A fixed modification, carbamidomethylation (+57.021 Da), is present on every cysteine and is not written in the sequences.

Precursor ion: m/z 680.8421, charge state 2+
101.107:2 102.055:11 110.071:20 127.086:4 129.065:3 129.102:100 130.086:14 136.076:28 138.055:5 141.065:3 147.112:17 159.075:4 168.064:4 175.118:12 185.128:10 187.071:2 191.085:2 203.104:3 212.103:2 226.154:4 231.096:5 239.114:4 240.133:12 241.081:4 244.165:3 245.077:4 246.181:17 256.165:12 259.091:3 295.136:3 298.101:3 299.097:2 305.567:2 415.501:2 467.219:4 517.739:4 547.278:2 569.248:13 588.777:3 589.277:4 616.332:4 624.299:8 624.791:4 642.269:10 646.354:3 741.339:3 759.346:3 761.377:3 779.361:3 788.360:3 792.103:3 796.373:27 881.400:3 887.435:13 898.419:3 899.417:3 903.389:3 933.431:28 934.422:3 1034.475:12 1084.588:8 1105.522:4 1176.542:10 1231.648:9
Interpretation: IAAATHNIYACR
Estimated probability: 99%
Molecular formula: C58H93N19O17S
Monoisotopic mass: 1359.6718 Da
Explained intensity: 38%
Bonds covered: 8 of 11
From protein: Protein IMPACT,Protein IMPACT-A (MEDL_28234, A0A8S3RZP3)
Protein positions: 169-180
Taxon: Mytilus edulis
Precursor neutral mass: 1359.670 Da
Order not shown by the fragments: N7-I8, Y9-C11
Peak assignments:
101.107 2 n/a
102.055 11 n/a
110.071 20 imm. H
127.086 4 n/a
129.065 3 n/a
129.102 100 n/a
130.086 14 n/a
136.076 28 imm. Y
138.055 5 n/a
141.065 3 n/a
147.112 17 n/a
159.075 4 n/a
168.064 4 n/a
175.118 12 y1
185.128 10 b2
187.071 2 n/a
191.085 2 n/a
203.104 3 n/a
212.103 2 n/a
226.154 4 n/a
231.096 5 n/a
239.114 4 n/a
240.133 12 n/a
241.081 4 n/a
244.165 3 n/a
245.077 4 n/a
246.181 17 n/a
256.165 12 b3
259.091 3 n/a
295.136 3 n/a
298.101 3 n/a
299.097 2 n/a
305.567 2 n/a
415.501 2 n/a
467.219 4 y7^2
517.739 4 y8^2
547.278 2 n/a
569.248 13 y4
588.777 3 y10^2
589.277 4 y10^2 iso1
616.332 4 n/a
624.299 8 y11^2
624.791 4 n/a
642.269 10 n/a
646.354 3 n/a
741.339 3 n/a
759.346 3 n/a
761.377 3 n/a
779.361 3 n/a
788.360 3 n/a
792.103 3 n/a
796.373 27 y6
881.400 3 n/a
887.435 13 n/a
898.419 3 n/a
899.417 3 n/a
903.389 3 n/a
933.431 28 y7
934.422 3 n/a
1034.475 12 y8
1084.588 8 n/a
1105.522 4 y9
1176.542 10 y10
1231.648 9 n/a

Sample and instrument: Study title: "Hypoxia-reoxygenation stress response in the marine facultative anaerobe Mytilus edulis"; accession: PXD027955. Taxon: Mytilus edulis. Sample details: material: digestive gland mitochondria; extract: phosphoprotein enrichment; treatment: hypoxia-reoxygenation (10 min anoxia, 15 min reoxygenation). Digest: trypsin. Run on Q Exactive.